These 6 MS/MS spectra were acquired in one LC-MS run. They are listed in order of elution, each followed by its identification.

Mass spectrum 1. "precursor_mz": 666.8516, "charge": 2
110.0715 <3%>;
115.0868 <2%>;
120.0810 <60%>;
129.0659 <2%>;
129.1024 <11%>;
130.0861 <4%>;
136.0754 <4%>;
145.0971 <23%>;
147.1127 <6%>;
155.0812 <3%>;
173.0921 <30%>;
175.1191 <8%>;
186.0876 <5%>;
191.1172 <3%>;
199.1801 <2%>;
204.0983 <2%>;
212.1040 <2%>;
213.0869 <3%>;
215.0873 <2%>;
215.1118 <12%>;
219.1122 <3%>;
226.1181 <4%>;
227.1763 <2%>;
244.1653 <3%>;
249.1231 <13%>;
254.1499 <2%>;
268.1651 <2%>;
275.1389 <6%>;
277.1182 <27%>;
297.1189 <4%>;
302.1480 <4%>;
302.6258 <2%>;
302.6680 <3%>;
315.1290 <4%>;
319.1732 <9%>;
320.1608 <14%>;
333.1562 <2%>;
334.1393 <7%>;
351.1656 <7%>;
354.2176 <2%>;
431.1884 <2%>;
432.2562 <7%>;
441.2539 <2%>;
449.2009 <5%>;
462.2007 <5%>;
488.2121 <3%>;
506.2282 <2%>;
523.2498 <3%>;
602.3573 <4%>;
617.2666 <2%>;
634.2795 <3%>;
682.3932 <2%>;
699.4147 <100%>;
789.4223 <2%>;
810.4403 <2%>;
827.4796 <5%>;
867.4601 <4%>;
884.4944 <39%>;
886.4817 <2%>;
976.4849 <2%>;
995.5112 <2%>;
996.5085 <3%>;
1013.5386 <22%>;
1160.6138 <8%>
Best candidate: TAFEGQPGLLGSR, near certain
Calculated mass: 1331.6834 Da
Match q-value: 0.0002
Species: Brachypodium distachyon
Marked peaks:
110.0715 <3%> <unassigned>;
115.0868 <2%> <unassigned>;
120.0810 <60%> <imm(F)>;
129.0659 <2%> <unassigned>;
129.1024 <11%> <unassigned>;
130.0861 <4%> <unassigned>;
136.0754 <4%> <unassigned>;
145.0971 <23%> <a2>;
147.1127 <6%> <unassigned>;
155.0812 <3%> <b2-H2O>;
173.0921 <30%> <b2>;
175.1191 <8%> <y1>;
186.0876 <5%> <int GQ>;
191.1172 <3%> <int AF-CO>;
199.1801 <2%> <int LL-CO>;
204.0983 <2%> <unassigned>;
212.1040 <2%> <unassigned>;
213.0869 <3%> <unassigned>;
215.0873 <2%> <unassigned>;
215.1118 <12%> <unassigned>;
219.1122 <3%> <int AF>;
226.1181 <4%> <int QP>;
227.1763 <2%> <int LL>;
244.1653 <3%> <unassigned>;
249.1231 <13%> <int FE-CO>;
254.1499 <2%> <unassigned>;
268.1651 <2%> <int PGL>;
275.1389 <6%> <unassigned>;
277.1182 <27%> <int FE>;
297.1189 <4%> <int EGQ-H2O>;
302.1480 <4%> <b3-H2O>;
302.6258 <2%> <unassigned>;
302.6680 <3%> <unassigned>;
315.1290 <4%> <int EGQ>;
319.1732 <9%> <y3>;
320.1608 <14%> <b3>;
333.1562 <2%> <unassigned>;
334.1393 <7%> <int FEG>;
351.1656 <7%> <unassigned>;
354.2176 <2%> <unassigned>;
431.1884 <2%> <b4-H2O>;
432.2562 <7%> <y4>;
441.2539 <2%> <unassigned>;
449.2009 <5%> <b4>;
462.2007 <5%> <int FEGQ>;
488.2121 <3%> <b5-H2O>;
506.2282 <2%> <b5>;
523.2498 <3%> <unassigned>;
602.3573 <4%> <y6>;
617.2666 <2%> <unassigned>;
634.2795 <3%> <b6>;
682.3932 <2%> <y7-NH3>;
699.4147 <100%> <y7>;
789.4223 <2%> <unassigned>;
810.4403 <2%> <y8-NH3>;
827.4796 <5%> <y8>;
867.4601 <4%> <y9-NH3>;
884.4944 <39%> <y9>;
886.4817 <2%> <unassigned>;
976.4849 <2%> <unassigned>;
995.5112 <2%> <unassigned>;
996.5085 <3%> <b10-H2O>;
1013.5386 <22%> <y10>;
1160.6138 <8%> <y11>

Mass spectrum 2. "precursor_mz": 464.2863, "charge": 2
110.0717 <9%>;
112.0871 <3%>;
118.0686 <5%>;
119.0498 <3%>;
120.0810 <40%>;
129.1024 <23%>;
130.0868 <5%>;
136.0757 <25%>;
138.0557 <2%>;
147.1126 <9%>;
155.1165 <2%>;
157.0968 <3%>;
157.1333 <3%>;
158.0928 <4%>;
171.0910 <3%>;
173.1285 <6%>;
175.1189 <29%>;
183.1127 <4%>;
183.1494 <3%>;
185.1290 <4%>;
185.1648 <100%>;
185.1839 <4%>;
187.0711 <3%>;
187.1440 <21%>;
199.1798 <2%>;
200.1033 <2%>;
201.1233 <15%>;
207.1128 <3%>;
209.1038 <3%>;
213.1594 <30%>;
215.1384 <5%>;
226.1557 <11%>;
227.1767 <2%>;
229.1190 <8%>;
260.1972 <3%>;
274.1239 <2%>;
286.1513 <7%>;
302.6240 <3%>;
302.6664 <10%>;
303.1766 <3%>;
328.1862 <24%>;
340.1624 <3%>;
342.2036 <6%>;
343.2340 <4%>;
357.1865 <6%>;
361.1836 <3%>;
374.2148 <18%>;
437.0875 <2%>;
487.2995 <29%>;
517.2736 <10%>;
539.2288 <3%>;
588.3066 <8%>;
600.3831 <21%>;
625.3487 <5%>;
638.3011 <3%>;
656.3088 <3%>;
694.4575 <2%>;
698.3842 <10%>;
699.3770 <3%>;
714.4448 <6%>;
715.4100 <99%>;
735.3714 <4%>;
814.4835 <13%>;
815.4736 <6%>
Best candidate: LVDILAQR, near certain
Calculated mass: 926.5549 Da
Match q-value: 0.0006
Species: Brachypodium distachyon
Marked peaks:
110.0717 <9%> <unassigned>;
112.0871 <3%> <imm(R-NH3)>;
118.0686 <5%> <unassigned>;
119.0498 <3%> <unassigned>;
120.0810 <40%> <unassigned>;
129.1024 <23%> <unassigned>;
130.0868 <5%> <unassigned>;
136.0757 <25%> <unassigned>;
138.0557 <2%> <unassigned>;
147.1126 <9%> <unassigned>;
155.1165 <2%> <unassigned>;
157.0968 <3%> <unassigned>;
157.1333 <3%> <int LA-CO>;
158.0928 <4%> <y1-NH3>;
171.0910 <3%> <unassigned>;
173.1285 <6%> <unassigned>;
175.1189 <29%> <y1>;
183.1127 <4%> <unassigned>;
183.1494 <3%> <unassigned>;
185.1290 <4%> <int LA>;
185.1648 <100%> <a2>;
185.1839 <4%> <unassigned>;
187.0711 <3%> <unassigned>;
187.1440 <21%> <unassigned>;
199.1798 <2%> <int IL-CO>;
200.1033 <2%> <int AQ>;
201.1233 <15%> <int DI-CO>;
207.1128 <3%> <unassigned>;
209.1038 <3%> <unassigned>;
213.1594 <30%> <b2>;
215.1384 <5%> <unassigned>;
226.1557 <11%> <unassigned>;
227.1767 <2%> <int IL>;
229.1190 <8%> <int DI>;
260.1972 <3%> <unassigned>;
274.1239 <2%> <unassigned>;
286.1513 <7%> <y2-NH3>;
302.6240 <3%> <unassigned>;
302.6664 <10%> <unassigned>;
303.1766 <3%> <y2>;
328.1862 <24%> <b3>;
340.1624 <3%> <unassigned>;
342.2036 <6%> <int DIL>;
343.2340 <4%> <unassigned>;
357.1865 <6%> <y3-NH3>;
361.1836 <3%> <unassigned>;
374.2148 <18%> <y3>;
437.0875 <2%> <unassigned>;
487.2995 <29%> <y4>;
517.2736 <10%> <unassigned>;
539.2288 <3%> <unassigned>;
588.3066 <8%> <unassigned>;
600.3831 <21%> <y5>;
625.3487 <5%> <unassigned>;
638.3011 <3%> <unassigned>;
656.3088 <3%> <unassigned>;
694.4575 <2%> <unassigned>;
698.3842 <10%> <y6-NH3>;
699.3770 <3%> <unassigned>;
714.4448 <6%> <unassigned>;
715.4100 <99%> <y6>;
735.3714 <4%> <unassigned>;
814.4835 <13%> <y7>;
815.4736 <6%> <unassigned>

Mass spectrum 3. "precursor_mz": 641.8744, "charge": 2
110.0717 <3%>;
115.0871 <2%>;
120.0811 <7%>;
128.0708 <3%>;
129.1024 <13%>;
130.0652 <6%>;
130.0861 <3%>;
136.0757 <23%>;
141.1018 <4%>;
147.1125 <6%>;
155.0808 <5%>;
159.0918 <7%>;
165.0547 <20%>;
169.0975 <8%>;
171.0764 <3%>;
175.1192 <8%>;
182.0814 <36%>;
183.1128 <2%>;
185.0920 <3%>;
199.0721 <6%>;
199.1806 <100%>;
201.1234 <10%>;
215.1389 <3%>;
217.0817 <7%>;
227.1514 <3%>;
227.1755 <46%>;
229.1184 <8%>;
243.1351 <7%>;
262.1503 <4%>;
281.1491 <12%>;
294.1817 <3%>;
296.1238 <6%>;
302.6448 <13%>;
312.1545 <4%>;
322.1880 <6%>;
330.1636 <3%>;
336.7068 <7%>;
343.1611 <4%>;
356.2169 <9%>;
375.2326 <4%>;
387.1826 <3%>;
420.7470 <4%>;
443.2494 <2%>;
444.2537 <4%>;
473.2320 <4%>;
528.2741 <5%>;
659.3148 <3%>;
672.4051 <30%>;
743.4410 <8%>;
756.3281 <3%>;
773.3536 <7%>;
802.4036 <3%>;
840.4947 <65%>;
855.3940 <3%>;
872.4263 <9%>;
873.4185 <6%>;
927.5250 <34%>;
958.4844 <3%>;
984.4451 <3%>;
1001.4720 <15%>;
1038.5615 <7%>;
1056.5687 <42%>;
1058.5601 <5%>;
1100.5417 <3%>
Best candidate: LIESPAPSIISR, near certain
Calculated mass: 1281.7293 Da
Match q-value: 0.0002
Marked peaks:
110.0717 <3%> <unassigned>;
115.0871 <2%> <unassigned>;
120.0811 <7%> <unassigned>;
128.0708 <3%> <unassigned>;
129.1024 <13%> <unassigned>;
130.0652 <6%> <unassigned>;
130.0861 <3%> <unassigned>;
136.0757 <23%> <unassigned>;
141.1018 <4%> <int PA-CO>;
147.1125 <6%> <unassigned>;
155.0808 <5%> <unassigned>;
159.0918 <7%> <unassigned>;
165.0547 <20%> <unassigned>;
169.0975 <8%> <int PA>;
171.0764 <3%> <unassigned>;
175.1192 <8%> <y1>;
182.0814 <36%> <unassigned>;
183.1128 <2%> <int SI-H2O>;
185.0920 <3%> <int SP>;
199.0721 <6%> <int ES-H2O>;
199.1806 <100%> <a2>;
201.1234 <10%> <int SI>;
215.1389 <3%> <int IE-CO>;
217.0817 <7%> <int ES>;
227.1514 <3%> <unassigned>;
227.1755 <46%> <b2>;
229.1184 <8%> <unassigned>;
243.1351 <7%> <int IE>;
262.1503 <4%> <y2>;
281.1491 <12%> <unassigned>;
294.1817 <3%> <unassigned>;
296.1238 <6%> <unassigned>;
302.6448 <13%> <unassigned>;
312.1545 <4%> <int IES-H2O>;
322.1880 <6%> <unassigned>;
330.1636 <3%> <int IES>;
336.7068 <7%> <y6²⁺>;
343.1611 <4%> <unassigned>;
356.2169 <9%> <b3>;
375.2326 <4%> <y3>;
387.1826 <3%> <unassigned>;
420.7470 <4%> <y8²⁺>;
443.2494 <2%> <b4>;
444.2537 <4%> <unassigned>;
473.2320 <4%> <unassigned>;
528.2741 <5%> <unassigned>;
659.3148 <3%> <unassigned>;
672.4051 <30%> <y6>;
743.4410 <8%> <y7>;
756.3281 <3%> <unassigned>;
773.3536 <7%> <unassigned>;
802.4036 <3%> <unassigned>;
840.4947 <65%> <y8>;
855.3940 <3%> <unassigned>;
872.4263 <9%> <unassigned>;
873.4185 <6%> <unassigned>;
927.5250 <34%> <y9>;
958.4844 <3%> <unassigned>;
984.4451 <3%> <unassigned>;
1001.4720 <15%> <unassigned>;
1038.5615 <7%> <y10-H2O>;
1056.5687 <42%> <y10>;
1058.5601 <5%> <unassigned>;
1100.5417 <3%> <unassigned>
Probably co-isolated: KSEQWNVEVY (2+), giving y1 182.0814, y2 281.1491, b4 473.2320, b5 659.3148, b6 773.3536, b7 872.4263, b8 1001.4720, b9 1100.5417

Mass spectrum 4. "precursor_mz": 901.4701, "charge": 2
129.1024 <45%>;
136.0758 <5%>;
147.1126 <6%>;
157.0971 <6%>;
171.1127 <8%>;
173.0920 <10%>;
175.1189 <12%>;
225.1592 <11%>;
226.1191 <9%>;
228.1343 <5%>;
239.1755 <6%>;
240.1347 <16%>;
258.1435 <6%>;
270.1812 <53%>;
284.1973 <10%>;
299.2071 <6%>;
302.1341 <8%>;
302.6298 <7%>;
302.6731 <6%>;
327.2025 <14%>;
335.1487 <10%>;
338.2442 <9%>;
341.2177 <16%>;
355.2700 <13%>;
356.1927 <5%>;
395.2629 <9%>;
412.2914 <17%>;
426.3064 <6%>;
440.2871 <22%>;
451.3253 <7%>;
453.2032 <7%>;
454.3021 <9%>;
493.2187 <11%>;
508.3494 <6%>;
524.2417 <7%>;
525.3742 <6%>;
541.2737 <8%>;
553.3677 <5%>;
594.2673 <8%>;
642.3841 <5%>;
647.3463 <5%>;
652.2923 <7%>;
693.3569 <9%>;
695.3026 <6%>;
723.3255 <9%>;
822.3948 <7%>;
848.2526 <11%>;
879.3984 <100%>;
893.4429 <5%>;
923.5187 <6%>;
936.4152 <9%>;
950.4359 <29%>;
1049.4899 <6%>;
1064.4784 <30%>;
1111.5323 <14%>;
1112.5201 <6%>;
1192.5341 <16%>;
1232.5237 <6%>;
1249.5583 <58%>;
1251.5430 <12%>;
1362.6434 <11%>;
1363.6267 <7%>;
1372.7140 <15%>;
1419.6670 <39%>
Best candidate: VGLIGLGQNAPSTTSAC[Carbamidomethyl]R, near certain
Calculated mass: 1800.9152 Da
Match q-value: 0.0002
Species: Brachypodium distachyon
Marked peaks:
129.1024 <45%> <a2>;
136.0758 <5%> <unassigned>;
147.1126 <6%> <unassigned>;
157.0971 <6%> <b2>;
171.1127 <8%> <int GL>;
173.0920 <10%> <unassigned>;
175.1189 <12%> <y1>;
225.1592 <11%> <unassigned>;
226.1191 <9%> <unassigned>;
228.1343 <5%> <int GLG>;
239.1755 <6%> <unassigned>;
240.1347 <16%> <unassigned>;
258.1435 <6%> <unassigned>;
270.1812 <53%> <b3>;
284.1973 <10%> <int GLI>;
299.2071 <6%> <unassigned>;
302.1341 <8%> <unassigned>;
302.6298 <7%> <unassigned>;
302.6731 <6%> <unassigned>;
327.2025 <14%> <unassigned>;
335.1487 <10%> <y2>;
338.2442 <9%> <unassigned>;
341.2177 <16%> <int GLIG>;
355.2700 <13%> <unassigned>;
356.1927 <5%> <int GLGQ>;
395.2629 <9%> <unassigned>;
412.2914 <17%> <a5>;
426.3064 <6%> <unassigned>;
440.2871 <22%> <b5>;
451.3253 <7%> <unassigned>;
453.2032 <7%> <unassigned>;
454.3021 <9%> <unassigned>;
493.2187 <11%> <y4>;
508.3494 <6%> <unassigned>;
524.2417 <7%> <unassigned>;
525.3742 <6%> <a6>;
541.2737 <8%> <unassigned>;
553.3677 <5%> <b6>;
594.2673 <8%> <y5>;
642.3841 <5%> <unassigned>;
647.3463 <5%> <unassigned>;
652.2923 <7%> <unassigned>;
693.3569 <9%> <unassigned>;
695.3026 <6%> <unassigned>;
723.3255 <9%> <unassigned>;
822.3948 <7%> <unassigned>;
848.2526 <11%> <unassigned>;
879.3984 <100%> <y8>;
893.4429 <5%> <unassigned>;
923.5187 <6%> <unassigned>;
936.4152 <9%> <unassigned>;
950.4359 <29%> <y9>;
1049.4899 <6%> <unassigned>;
1064.4784 <30%> <y10>;
1111.5323 <14%> <unassigned>;
1112.5201 <6%> <unassigned>;
1192.5341 <16%> <y11>;
1232.5237 <6%> <y12-NH3>;
1249.5583 <58%> <y12>;
1251.5430 <12%> <unassigned>;
1362.6434 <11%> <y13>;
1363.6267 <7%> <unassigned>;
1372.7140 <15%> <unassigned>;
1419.6670 <39%> <y14>

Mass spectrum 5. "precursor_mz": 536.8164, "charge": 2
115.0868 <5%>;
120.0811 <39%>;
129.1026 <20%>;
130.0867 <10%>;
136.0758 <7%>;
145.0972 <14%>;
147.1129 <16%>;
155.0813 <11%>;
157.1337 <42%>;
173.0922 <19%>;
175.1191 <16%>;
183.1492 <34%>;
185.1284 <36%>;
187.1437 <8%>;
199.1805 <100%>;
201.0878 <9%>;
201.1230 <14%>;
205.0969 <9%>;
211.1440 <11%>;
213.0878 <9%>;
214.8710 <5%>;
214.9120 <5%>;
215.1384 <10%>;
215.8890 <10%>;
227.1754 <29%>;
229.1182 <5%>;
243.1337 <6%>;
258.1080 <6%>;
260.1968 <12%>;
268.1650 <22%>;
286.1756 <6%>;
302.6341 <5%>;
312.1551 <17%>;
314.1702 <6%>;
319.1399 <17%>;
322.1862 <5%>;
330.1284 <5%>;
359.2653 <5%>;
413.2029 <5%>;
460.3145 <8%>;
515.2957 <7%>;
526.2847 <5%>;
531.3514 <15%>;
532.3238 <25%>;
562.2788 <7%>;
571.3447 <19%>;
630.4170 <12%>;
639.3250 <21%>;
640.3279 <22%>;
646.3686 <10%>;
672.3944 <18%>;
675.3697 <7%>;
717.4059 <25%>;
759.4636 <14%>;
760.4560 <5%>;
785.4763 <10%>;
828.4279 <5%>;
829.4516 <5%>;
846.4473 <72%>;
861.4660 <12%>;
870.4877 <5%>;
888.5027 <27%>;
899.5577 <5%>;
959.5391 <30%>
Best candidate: IAEEVASLLK, near certain
Calculated mass: 1071.6176 Da
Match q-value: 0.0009
Species: Brachypodium distachyon
Marked peaks:
115.0868 <5%> <unassigned>;
120.0811 <39%> <unassigned>;
129.1026 <20%> <y1-H2O>;
130.0867 <10%> <y1-NH3>;
136.0758 <7%> <unassigned>;
145.0972 <14%> <unassigned>;
147.1129 <16%> <y1>;
155.0813 <11%> <unassigned>;
157.1337 <42%> <a2>;
173.0922 <19%> <unassigned>;
175.1191 <16%> <unassigned>;
183.1492 <34%> <unassigned>;
185.1284 <36%> <b2>;
187.1437 <8%> <unassigned>;
199.1805 <100%> <unassigned>;
201.0878 <9%> <unassigned>;
201.1230 <14%> <unassigned>;
205.0969 <9%> <unassigned>;
211.1440 <11%> <unassigned>;
213.0878 <9%> <unassigned>;
214.8710 <5%> <unassigned>;
214.9120 <5%> <unassigned>;
215.1384 <10%> <unassigned>;
215.8890 <10%> <unassigned>;
227.1754 <29%> <unassigned>;
229.1182 <5%> <unassigned>;
243.1337 <6%> <unassigned>;
258.1080 <6%> <unassigned>;
260.1968 <12%> <y2>;
268.1650 <22%> <unassigned>;
286.1756 <6%> <a3>;
302.6341 <5%> <unassigned>;
312.1551 <17%> <unassigned>;
314.1702 <6%> <b3>;
319.1399 <17%> <unassigned>;
322.1862 <5%> <unassigned>;
330.1284 <5%> <int AEE>;
359.2653 <5%> <unassigned>;
413.2029 <5%> <unassigned>;
460.3145 <8%> <y4>;
515.2957 <7%> <unassigned>;
526.2847 <5%> <unassigned>;
531.3514 <15%> <y5>;
532.3238 <25%> <unassigned>;
562.2788 <7%> <unassigned>;
571.3447 <19%> <unassigned>;
630.4170 <12%> <y6>;
639.3250 <21%> <unassigned>;
640.3279 <22%> <unassigned>;
646.3686 <10%> <unassigned>;
672.3944 <18%> <unassigned>;
675.3697 <7%> <unassigned>;
717.4059 <25%> <unassigned>;
759.4636 <14%> <y7>;
760.4560 <5%> <unassigned>;
785.4763 <10%> <unassigned>;
828.4279 <5%> <unassigned>;
829.4516 <5%> <unassigned>;
846.4473 <72%> <unassigned>;
861.4660 <12%> <unassigned>;
870.4877 <5%> <y8-H2O>;
888.5027 <27%> <y8>;
899.5577 <5%> <unassigned>;
959.5391 <30%> <y9>
Probably co-isolated: ATLLTPDVLK (2+), giving b2 173.0922, y3 359.2653, y5 571.3447, y6 672.3944, y7 785.4763

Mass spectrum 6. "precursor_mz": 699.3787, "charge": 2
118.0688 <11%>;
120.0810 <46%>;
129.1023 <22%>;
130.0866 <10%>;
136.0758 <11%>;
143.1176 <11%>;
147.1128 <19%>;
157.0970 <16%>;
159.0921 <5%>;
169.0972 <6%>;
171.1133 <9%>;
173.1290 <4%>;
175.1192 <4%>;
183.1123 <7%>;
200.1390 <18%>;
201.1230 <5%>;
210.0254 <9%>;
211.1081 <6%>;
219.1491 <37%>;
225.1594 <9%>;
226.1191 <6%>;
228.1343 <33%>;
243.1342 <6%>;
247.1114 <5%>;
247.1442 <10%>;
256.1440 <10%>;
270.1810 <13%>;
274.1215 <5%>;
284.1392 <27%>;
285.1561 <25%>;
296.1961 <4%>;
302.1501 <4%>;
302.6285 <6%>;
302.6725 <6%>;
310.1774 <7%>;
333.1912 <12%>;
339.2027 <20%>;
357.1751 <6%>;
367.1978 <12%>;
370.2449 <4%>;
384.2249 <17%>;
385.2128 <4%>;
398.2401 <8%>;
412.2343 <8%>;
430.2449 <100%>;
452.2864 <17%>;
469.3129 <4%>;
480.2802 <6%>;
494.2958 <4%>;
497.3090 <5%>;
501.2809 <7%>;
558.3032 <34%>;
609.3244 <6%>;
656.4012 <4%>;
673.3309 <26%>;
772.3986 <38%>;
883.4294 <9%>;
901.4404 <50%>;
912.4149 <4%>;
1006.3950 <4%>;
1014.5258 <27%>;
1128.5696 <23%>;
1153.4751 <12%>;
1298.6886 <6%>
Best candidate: VGLNLEVDGAPWK, near certain
Calculated mass: 1396.7351 Da
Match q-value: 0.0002
Species: Brachypodium distachyon
Marked peaks:
118.0688 <11%> <unassigned>;
120.0810 <46%> <unassigned>;
129.1023 <22%> <a2>;
130.0866 <10%> <y1-NH3>;
136.0758 <11%> <unassigned>;
143.1176 <11%> <int GL-CO>;
147.1128 <19%> <y1>;
157.0970 <16%> <b2>;
159.0921 <5%> <imm(W)>;
169.0972 <6%> <int AP>;
171.1133 <9%> <int GL>;
173.1290 <4%> <unassigned>;
175.1192 <4%> <unassigned>;
183.1123 <7%> <unassigned>;
200.1390 <18%> <int LN-CO>;
201.1230 <5%> <unassigned>;
210.0254 <9%> <unassigned>;
211.1081 <6%> <unassigned>;
219.1491 <37%> <unassigned>;
225.1594 <9%> <unassigned>;
226.1191 <6%> <int GAP>;
228.1343 <33%> <int LN>;
243.1342 <6%> <int LE>;
247.1114 <5%> <unassigned>;
247.1442 <10%> <unassigned>;
256.1440 <10%> <int PW-CO>;
270.1810 <13%> <b3>;
274.1215 <5%> <unassigned>;
284.1392 <27%> <int PW>;
285.1561 <25%> <int GLN>;
296.1961 <4%> <unassigned>;
302.1501 <4%> <unassigned>;
302.6285 <6%> <unassigned>;
302.6725 <6%> <unassigned>;
310.1774 <7%> <unassigned>;
333.1912 <12%> <y2>;
339.2027 <20%> <unassigned>;
357.1751 <6%> <int NLE>;
367.1978 <12%> <b4-NH3>;
370.2449 <4%> <unassigned>;
384.2249 <17%> <b4>;
385.2128 <4%> <unassigned>;
398.2401 <8%> <int GLNL>;
412.2343 <8%> <y3-H2O>;
430.2449 <100%> <y3>;
452.2864 <17%> <unassigned>;
469.3129 <4%> <a5>;
480.2802 <6%> <b5-NH3>;
494.2958 <4%> <unassigned>;
497.3090 <5%> <b5>;
501.2809 <7%> <y4>;
558.3032 <34%> <y5>;
609.3244 <6%> <b6-NH3>;
656.4012 <4%> <unassigned>;
673.3309 <26%> <y6>;
772.3986 <38%> <y7>;
883.4294 <9%> <y8-H2O>;
901.4404 <50%> <y8>;
912.4149 <4%> <unassigned>;
1006.3950 <4%> <unassigned>;
1014.5258 <27%> <y9>;
1128.5696 <23%> <y10>;
1153.4751 <12%> <unassigned>;
1298.6886 <6%> <unassigned>

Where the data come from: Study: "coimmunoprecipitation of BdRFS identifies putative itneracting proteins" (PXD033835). The sample was prepared from Brachypodium distachyon. Sample details: material: leaf; health: healthy; extract: co-immunoprecipitation eluate, in-gel trypsin digest. Protease: trypsin. How were the spectra acquired? On Q Exactive HF, using HCD.